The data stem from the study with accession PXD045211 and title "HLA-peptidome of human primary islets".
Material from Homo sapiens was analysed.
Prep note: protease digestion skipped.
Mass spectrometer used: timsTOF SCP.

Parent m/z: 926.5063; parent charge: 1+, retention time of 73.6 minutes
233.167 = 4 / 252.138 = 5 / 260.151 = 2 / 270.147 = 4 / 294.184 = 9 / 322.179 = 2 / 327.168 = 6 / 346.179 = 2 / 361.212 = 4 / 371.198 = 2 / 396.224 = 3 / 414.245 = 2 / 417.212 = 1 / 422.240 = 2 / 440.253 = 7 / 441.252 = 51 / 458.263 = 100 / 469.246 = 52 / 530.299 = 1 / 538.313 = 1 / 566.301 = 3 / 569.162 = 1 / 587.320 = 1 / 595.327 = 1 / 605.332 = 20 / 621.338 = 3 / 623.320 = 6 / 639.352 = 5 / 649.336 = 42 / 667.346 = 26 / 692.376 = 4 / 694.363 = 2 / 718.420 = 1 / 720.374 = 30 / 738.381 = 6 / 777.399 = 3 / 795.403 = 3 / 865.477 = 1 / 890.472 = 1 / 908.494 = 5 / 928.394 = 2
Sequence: (pyro)-QPLFPTAGL, 99%
Modifications: cyclisation to pyroglutamate on the N-terminus
Calculated mass: 925.4909 Da
Precursor error: +8.7 ppm
Matched intensity: 91%
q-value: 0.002
Precursor neutral mass: 925.499 Da
Residues the ladder does not order: Q1-P2
Peak labels: internal PTA-H2O 252.138, internal PTA 270.147, a3 294.184, b3 322.179, internal PTAG 327.168, internal FPT 346.179, y4 361.212, internal FPTA 417.212, y5-H2O 440.253, a4 441.252, y5 458.263, b4 469.246, a5 538.313, b5 566.301, y6-H2O 587.320, y6 605.332, a6 639.352, b6-H2O 649.336, b6 667.346, y7 718.420, b7-H2O 720.374, b7 738.381, b8-H2O 777.399, b8 795.403, parent-H2O 908.494